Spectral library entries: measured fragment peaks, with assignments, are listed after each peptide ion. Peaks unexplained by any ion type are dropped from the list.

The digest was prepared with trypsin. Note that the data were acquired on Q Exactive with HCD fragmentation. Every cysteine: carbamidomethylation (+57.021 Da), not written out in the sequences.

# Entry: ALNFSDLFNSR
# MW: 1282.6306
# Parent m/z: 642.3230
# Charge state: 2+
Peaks
(120.081) 40 Imm-F
(157.134) 100 a(2)
(175.119) 32 y(1)
(185.128) 41 b(2)
(201.125) 9 int(DL-28)
(202.082) 11 int(NS)
(229.118) 10 int(DL)
(234.123) 29 int(NF-28)
(262.119) 13 int(NF)
(299.171) 22 b(3)
(376.197) 10 y(3)
(523.264) 33 y(4)
(636.347) 63 y(5)
(751.367) 27 y(6)
(838.404) 67 y(7)
(985.480) 32 y(8)
(1099.507) 20 y(9)
Assignment confidence: near certain, 99%

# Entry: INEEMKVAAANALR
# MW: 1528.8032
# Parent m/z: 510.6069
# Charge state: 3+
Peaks
(143.118) 8 int(VA-28)
(158.092) 8 y(1)-17
(171.113) 9 int(VA)
(175.119) 56 y(1)
(211.108) 13 b(2)-17
(216.098) 9 int(NE-28)
(226.082) 9 int(NE-18)
(228.134) 19 b(2)
(244.092) 38 int(NE)
(259.092) 12 int(EE)
(260.142) 17 int(MK)
(271.176) 8 y(2)-17
(359.241) 11 y(3)
(373.135) 35 int(NEE)
(456.255) 9 y(4)-17
(457.279) 7 y(9)^2
(473.282) 26 y(4)
(544.321) 35 y(5)
(615.357) 49 y(6)
(686.393) 100 y(7)
(785.461) 86 y(8)
(913.556) 23 y(9)
(1044.592) 13 y(10)
(1173.636) 7 y(11)
Assignment confidence: near certain, 99%

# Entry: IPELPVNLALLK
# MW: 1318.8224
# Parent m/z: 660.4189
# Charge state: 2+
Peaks
(129.102) 15 y(1)-18
(130.086) 13 y(1)-17
(147.113) 14 y(1)
(183.149) 27 a(2)
(211.144) 21 b(2)
(260.195) 16 y(2)
(311.171) 19 int(PVN)
(322.177) 10 b(3)-18
(340.187) 86 b(3)
(424.255) 26 int(LPVN)
(434.287) 25 y(8)^2
(444.317) 15 y(4)
(490.833) 13 y(9)^2
(495.296) 43 int(PVNLA)
(608.376) 40 int(PVNLAL)
(671.449) 13 y(6)
(867.564) 100 y(8)
(980.643) 17 y(9)
Assignment confidence: near certain, 99%

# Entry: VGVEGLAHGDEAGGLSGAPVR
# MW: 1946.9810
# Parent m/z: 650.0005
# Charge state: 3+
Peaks
(157.097) 21 b(2)
(175.119) 33 y(1)
(209.104) 13 int(AH)
(240.098) 13 int(EAG-18)
(256.165) 10 b(3)
(258.107) 12 int(EAG)
(354.214) 31 y(3)-17
(371.239) 23 y(3)
(499.297) 41 y(5)
(586.330) 100 y(6)
(661.826) 30 y(14)^2
(697.337) 13 y(15)^2
(699.408) 11 y(7)
(756.430) 13 y(8)
(782.397) 15 y(17)^2
(813.458) 25 y(9)
(884.491) 13 y(10)
(1185.583) 53 y(13)
(1249.581) 15 b(14)
Assignment confidence: near certain, 99%